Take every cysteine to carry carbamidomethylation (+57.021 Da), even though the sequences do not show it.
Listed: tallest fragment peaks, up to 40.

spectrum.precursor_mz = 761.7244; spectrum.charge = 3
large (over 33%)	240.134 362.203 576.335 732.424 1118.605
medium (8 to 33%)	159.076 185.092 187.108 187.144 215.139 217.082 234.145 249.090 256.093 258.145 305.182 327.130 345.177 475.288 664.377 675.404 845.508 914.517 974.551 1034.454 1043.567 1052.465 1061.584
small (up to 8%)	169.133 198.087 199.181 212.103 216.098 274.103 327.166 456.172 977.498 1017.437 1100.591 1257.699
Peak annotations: 159.08 b2+, 187.11 internal-SV, 187.14 internal-TI-CO, 198.09 internal-TN-H2O, 215.14 internal-TI, 216.10 internal-TN, 217.08 internal-SE, 234.15 y2+, 240.13 b3-H2O+, 256.09 internal-GSE-H2O, 258.15 b3+, 274.10 internal-GSE, 305.18 y3+, 327.17 b4-H2O+, 345.18 b4+, 362.20 y4+, 475.29 y5+, 576.34 y6+, 675.40 y7+, 732.42 y8+, 845.51 y9+, 974.55 y10+, 1034.45 b12-H2O+, 1043.57 y11-H2O+, 1052.47 b12+, 1061.58 y11+, 1100.59 y12-H2O+, 1118.61 y12+
Best candidate: ASVSGGYTNGGTIGSELGVTLGASK
Confidence: confident
Matched intensity: 83% | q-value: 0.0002 | Protein match: Uncharacterized protein (RIL182_02464, C7GH51) | Position in protein: 108-132 | Taxon: Roseburia intestinalis | Precursor neutral mass: 2282.151 Da

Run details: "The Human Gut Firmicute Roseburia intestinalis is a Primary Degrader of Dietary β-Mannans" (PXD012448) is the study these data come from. The sample analysed here came from Roseburia intestinalis L1-82. The sample: strain: L1-82; genome: PRJNA30005; medium: YCFA with 0.5% acetylated galactoglucomannan; time: mid-exponential phase. Digestion of the proteins employed trypsin. Fragmentation was carried out by HCD, with Q Exactive as the instrument.